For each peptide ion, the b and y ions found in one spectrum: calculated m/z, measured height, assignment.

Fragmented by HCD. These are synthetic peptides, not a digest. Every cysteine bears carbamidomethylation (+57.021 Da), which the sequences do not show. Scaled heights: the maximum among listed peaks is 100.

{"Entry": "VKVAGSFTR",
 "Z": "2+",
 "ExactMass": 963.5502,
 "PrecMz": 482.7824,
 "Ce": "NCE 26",
 "ions": {"175.119": [2, "y1"],"228.171": [29, "b2"],"276.167": [1, "y2"],"327.239": [12, "b3"],"398.276": [3, "b4"],"423.235": [1, "y3"],"433.248": [27, "y8++"],"510.267": [2, "y4"],"567.289": [20, "y5"],"638.326": [52, "y6"],"737.394": [100, "y7"],"865.489": [2, "y8"]}}

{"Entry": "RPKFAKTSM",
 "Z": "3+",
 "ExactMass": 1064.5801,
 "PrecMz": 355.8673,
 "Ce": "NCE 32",
 "ions": {"150.058": [60, "y1"],"237.090": [13, "y2"],"254.161": [100, "b2"],"265.166": [13, "b4++"],"338.138": [7, "y3"],"364.732": [13, "b6++"],"382.256": [65, "b3"],"415.256": [6, "b7++"],"458.772": [6, "b8++"],"466.233": [33, "y4"],"529.325": [5, "b4"],"537.270": [27, "y5"],"600.362": [17, "b5"],"684.339": [4, "y6"],"728.457": [12, "b6"]}}

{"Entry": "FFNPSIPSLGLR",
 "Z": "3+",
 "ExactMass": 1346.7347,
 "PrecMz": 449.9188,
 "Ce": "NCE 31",
 "ions": {"175.119": [21, "y1"],"295.144": [27, "b2"],"321.700": [12, "y6++"],"345.224": [17, "y3"],"409.187": [33, "b3"],"458.309": [7, "y4"],"545.341": [18, "y5"],"593.272": [8, "b5"],"642.393": [100, "y6"],"755.477": [4, "y7"],"939.562": [4, "y9"]}}

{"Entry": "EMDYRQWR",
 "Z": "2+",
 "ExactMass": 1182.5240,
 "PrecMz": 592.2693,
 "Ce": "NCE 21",
 "ions": {"175.119": [6, "y1"],"361.198": [1, "y2"],"404.714": [100, "y5++"],"462.228": [5, "y6++"],"489.257": [2, "y3"],"527.748": [25, "y7++"],"823.340": [1, "b6"],"1009.420": [3, "b7"]}}

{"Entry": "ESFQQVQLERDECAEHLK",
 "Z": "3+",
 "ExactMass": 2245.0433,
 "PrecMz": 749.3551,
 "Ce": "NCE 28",
 "ions": {"147.113": [5, "y1"],"217.082": [9, "b2"],"260.197": [8, "y2"],"397.256": [12, "y3"],"492.209": [4, "b4"],"526.298": [3, "y4"],"579.272": [14, "y9++"],"597.336": [4, "y5"],"620.267": [3, "b5"],"643.793": [21, "y10++"],"700.335": [40, "y11++"],"719.336": [3, "b6"],"757.366": [7, "y6"],"764.365": [89, "y12++"],"813.899": [92, "y13++"],"860.883": [5, "b14++"],"877.928": [100, "y14++"],"886.409": [6, "y7"],"941.957": [50, "y15++"],"1001.436": [3, "y8"],"1015.492": [25, "y16++"],"1050.476": [3, "b17++"],"1059.008": [4, "y17++"],"1157.537": [2, "y9"]}}

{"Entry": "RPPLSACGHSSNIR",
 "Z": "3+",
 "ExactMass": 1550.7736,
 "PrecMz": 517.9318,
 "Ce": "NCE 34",
 "ions": {"175.119": [35, "y1"],"254.161": [10, "b2"],"357.188": [35, "y6++"],"385.699": [15, "y7++"],"465.714": [16, "y8++"],"488.743": [24, "b9++"],"489.278": [20, "y4"],"501.233": [11, "y9++"],"532.259": [11, "b10++"],"551.330": [15, "b5"],"576.310": [100, "y5"],"622.367": [24, "b6"],"632.796": [15, "b12++"],"649.817": [19, "y12++"],"689.338": [15, "b13++"],"698.344": [39, "y13++"],"713.369": [15, "y6"],"770.390": [26, "y7"],"782.398": [11, "b7"],"839.419": [35, "b8"]}}

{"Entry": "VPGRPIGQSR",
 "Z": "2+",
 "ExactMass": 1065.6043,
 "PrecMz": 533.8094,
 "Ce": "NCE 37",
 "ions": {"175.119": [49, "y1"],"197.128": [5, "b2"],"329.188": [5, "y6++"],"407.238": [10, "y7++"],"410.251": [19, "b4"],"447.231": [9, "y4"],"484.275": [29, "y9++"],"657.368": [100, "y6"],"805.468": [4, "b8"]}}

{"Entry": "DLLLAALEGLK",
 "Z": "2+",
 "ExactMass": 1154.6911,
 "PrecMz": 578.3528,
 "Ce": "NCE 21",
 "ions": {"147.113": [7, "y1"],"229.118": [67, "b2"],"260.197": [1, "y2"],"317.218": [8, "y3"],"342.202": [86, "b3"],"407.755": [2, "y8++"],"446.261": [9, "y4"],"455.286": [33, "b4"],"464.297": [28, "y9++"],"520.839": [1, "y10++"],"526.324": [17, "b5"],"559.345": [12, "y5"],"597.361": [8, "b6"],"630.382": [39, "y6"],"701.419": [100, "y7"],"710.445": [5, "b7"],"814.503": [89, "y8"],"839.487": [3, "b8"],"896.509": [3, "b9"],"927.587": [39, "y9"],"1009.593": [3, "b10"]}}

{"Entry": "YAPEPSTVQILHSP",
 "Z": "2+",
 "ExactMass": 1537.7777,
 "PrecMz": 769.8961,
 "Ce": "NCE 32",
 "ions": {"116.071": [7, "y1"],"203.103": [22, "y2"],"235.108": [24, "b2"],"332.160": [8, "b3"],"340.162": [26, "y3"],"397.232": [1, "y7++"],"453.246": [14, "y4"],"461.203": [7, "b4"],"491.272": [5, "y9++"],"539.798": [100, "y10++"],"566.330": [12, "y5"],"604.320": [3, "y11++"],"652.846": [26, "y12++"],"688.364": [4, "y13++"],"694.388": [17, "y6"],"793.457": [9, "y7"],"894.504": [10, "y8"],"981.536": [15, "y9"],"1078.589": [99, "y10"],"1207.632": [6, "y11"],"1304.684": [11, "y12"]}}

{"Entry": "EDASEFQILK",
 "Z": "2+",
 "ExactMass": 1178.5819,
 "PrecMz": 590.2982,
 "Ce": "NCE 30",
 "ions": {"147.113": [45, "y1"],"245.077": [41, "b2"],"260.197": [40, "y2"],"316.114": [9, "b3"],"373.281": [29, "y3"],"403.146": [2, "b4"],"432.745": [6, "y7++"],"468.263": [2, "y8++"],"501.340": [25, "y4"],"532.189": [2, "b5"],"648.408": [100, "y5"],"679.257": [2, "b6"],"777.451": [60, "y6"],"807.316": [2, "b7"],"864.483": [78, "y7"],"935.520": [46, "y8"],"1050.547": [10, "y9"]}}

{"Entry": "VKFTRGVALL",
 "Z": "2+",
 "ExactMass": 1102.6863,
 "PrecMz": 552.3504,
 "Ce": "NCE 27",
 "ions": {"132.102": [18, "y1"],"228.171": [13, "b2"],"245.186": [11, "y2"],"316.223": [1, "y3"],"375.239": [4, "b3"],"394.742": [3, "b7++"],"415.292": [1, "y4"],"430.261": [16, "b8++"],"486.803": [46, "b9++"],"502.816": [28, "y9++"],"628.414": [2, "y6"],"689.409": [2, "b6"],"729.462": [13, "y7"],"788.478": [10, "b7"],"859.515": [26, "b8"],"876.530": [100, "y8"],"1004.625": [4, "y9"]}}